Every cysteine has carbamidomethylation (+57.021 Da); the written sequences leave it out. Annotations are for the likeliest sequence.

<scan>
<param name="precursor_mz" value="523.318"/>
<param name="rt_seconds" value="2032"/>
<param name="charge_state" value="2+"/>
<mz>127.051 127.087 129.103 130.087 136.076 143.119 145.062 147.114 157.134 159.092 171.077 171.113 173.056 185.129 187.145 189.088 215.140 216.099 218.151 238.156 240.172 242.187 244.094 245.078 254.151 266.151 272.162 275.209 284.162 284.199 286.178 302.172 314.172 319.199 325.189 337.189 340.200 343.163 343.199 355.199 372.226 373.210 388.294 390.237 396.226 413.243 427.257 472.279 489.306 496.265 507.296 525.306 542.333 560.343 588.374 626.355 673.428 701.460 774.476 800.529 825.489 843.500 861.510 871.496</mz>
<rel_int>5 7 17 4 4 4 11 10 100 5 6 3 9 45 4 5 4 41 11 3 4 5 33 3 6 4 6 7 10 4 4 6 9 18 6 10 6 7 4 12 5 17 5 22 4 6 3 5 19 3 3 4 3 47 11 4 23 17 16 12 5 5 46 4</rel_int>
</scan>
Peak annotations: 129.103: y1-H2O, 130.087: y1-NH3, 143.119: internal-AV-CO, 147.114: y1, 157.134: a2, 171.077: internal-ST-H2O, 171.113: internal-AV, 185.129: b2, 187.145: internal-TI-CO, 189.088: internal-ST, 215.140: internal-TI, 218.151: y2, 254.151: b3-H2O, 272.162: b3, 284.199: internal-IAV, 286.178: internal-TIA, 302.172: y3-NH3, 319.199: y3, 343.199: internal-AVAT, 355.199: b4-H2O, 372.226: y4-H2O, 373.210: b4, 390.237: y4, 472.279: y5-NH3, 489.306: y5, 542.333: y6-H2O, 560.343: y6, 673.428: y7, 774.476: y8, 843.500: y9-H2O, 861.510: y9
Suggested sequence: ALSTIAVATAK (confident, 99%)
Modifications: none
Calculated mass: 1044.6179 Da
Bond coverage: 9 of 10
Protein: Titin (TTN, Q8WZ42)
Taxon: Homo sapiens
Stretches of unproven order: A1-L2

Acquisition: Species of origin: Homo sapiens. The technique used to fragment the peptides was HCD.